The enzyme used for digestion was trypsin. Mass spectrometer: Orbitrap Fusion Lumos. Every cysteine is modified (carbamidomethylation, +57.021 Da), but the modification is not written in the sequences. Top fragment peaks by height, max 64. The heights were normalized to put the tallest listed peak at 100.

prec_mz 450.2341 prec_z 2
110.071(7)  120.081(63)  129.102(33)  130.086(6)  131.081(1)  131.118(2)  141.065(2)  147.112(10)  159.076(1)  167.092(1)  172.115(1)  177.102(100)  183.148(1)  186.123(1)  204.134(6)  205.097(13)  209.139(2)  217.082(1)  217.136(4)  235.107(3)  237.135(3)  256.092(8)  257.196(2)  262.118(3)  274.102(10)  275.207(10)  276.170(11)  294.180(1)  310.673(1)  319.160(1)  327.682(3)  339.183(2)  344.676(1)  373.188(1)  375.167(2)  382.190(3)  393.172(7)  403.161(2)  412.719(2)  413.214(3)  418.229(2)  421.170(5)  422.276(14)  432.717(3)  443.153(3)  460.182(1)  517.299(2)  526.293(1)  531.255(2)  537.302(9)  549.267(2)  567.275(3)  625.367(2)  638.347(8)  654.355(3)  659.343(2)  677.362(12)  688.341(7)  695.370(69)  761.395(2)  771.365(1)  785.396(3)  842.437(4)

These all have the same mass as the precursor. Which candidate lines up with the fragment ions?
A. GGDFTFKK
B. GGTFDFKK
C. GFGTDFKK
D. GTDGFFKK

Which one? C, GFGTDFKK. Totals of matched b and y ions: 4 for A, 5 for B, 9 for C and 6 for D.

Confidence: very strong
Marked peaks: F immonium at 120.081; y1-H2O at 129.102; y1-NH3 at 130.086; internal GT-CO at 131.081; internal GT-H2O at 141.065; y1 at 147.112; internal GT at 159.076; a2 at 177.102; b2 at 205.097; internal TD at 217.082; internal GTD-H2O at 256.092; y2-H2O at 257.196; b3 at 262.118; internal GTD at 274.102; y2 at 275.207; internal FK at 276.170; y5-H2O 2+ at 310.673; y6-H2O 2+ at 339.183; y7-H2O 2+ at 412.719; y7-NH3 2+ at 413.214; internal FGTD at 421.170; y3 at 422.276; b5-H2O at 460.182; y4 at 537.302; y5 at 638.347; y6-H2O at 677.362; y6 at 695.370; y7 at 842.437